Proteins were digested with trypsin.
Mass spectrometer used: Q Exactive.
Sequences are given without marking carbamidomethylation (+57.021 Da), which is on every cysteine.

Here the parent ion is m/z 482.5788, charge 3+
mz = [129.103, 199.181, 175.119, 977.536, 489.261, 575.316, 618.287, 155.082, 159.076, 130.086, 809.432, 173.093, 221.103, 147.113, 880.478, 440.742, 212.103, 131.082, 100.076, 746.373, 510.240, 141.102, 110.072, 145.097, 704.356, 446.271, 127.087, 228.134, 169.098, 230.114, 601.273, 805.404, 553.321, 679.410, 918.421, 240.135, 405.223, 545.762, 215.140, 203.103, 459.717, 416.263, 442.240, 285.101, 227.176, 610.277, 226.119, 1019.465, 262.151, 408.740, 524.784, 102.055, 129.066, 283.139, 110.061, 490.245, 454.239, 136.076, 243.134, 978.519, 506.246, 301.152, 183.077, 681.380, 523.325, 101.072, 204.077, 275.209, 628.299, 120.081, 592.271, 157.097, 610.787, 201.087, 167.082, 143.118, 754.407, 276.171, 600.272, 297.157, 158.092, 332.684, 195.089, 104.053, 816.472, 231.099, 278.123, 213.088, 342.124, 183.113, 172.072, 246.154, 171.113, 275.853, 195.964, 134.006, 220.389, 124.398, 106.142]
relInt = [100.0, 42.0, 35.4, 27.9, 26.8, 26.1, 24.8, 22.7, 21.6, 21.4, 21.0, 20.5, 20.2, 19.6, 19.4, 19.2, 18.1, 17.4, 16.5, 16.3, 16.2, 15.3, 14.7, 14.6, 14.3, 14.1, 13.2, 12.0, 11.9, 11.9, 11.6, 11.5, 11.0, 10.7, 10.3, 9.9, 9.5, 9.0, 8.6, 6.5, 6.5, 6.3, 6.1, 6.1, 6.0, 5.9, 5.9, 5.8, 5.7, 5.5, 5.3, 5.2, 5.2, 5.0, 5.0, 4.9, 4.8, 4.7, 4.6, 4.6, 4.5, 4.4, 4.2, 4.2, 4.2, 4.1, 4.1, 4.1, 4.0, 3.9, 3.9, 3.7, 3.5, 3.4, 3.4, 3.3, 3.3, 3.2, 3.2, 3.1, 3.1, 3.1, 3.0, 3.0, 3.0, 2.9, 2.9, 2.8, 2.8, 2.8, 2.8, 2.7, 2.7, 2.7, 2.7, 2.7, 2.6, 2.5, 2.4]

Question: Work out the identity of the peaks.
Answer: y1 +R 175.119; y5 618.287; y6 +K 746.373; y8 +GD 918.421; y8^2 459.717; y9 +T 1019.465; y9^2 510.240; y10^2 +A 545.762; y11^2 +E 610.277; b2 +LL 227.176; y1-NH3 158.092; y5-H2O 600.272; y11-H2O^2 601.273; b10-NH3^2 506.246; a2 199.181; immonium E 102.055

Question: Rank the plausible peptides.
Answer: LLEATGDKEANER, 99%

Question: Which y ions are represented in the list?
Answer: y1, y5, y6, y8, y9, y10 and y11.

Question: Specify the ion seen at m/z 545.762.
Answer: m/z 545.762: y10^2, the last 10 residues (ATGDKEANER), charge 2+.

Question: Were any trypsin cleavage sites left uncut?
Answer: Yes; the enzyme missed 1, after K8.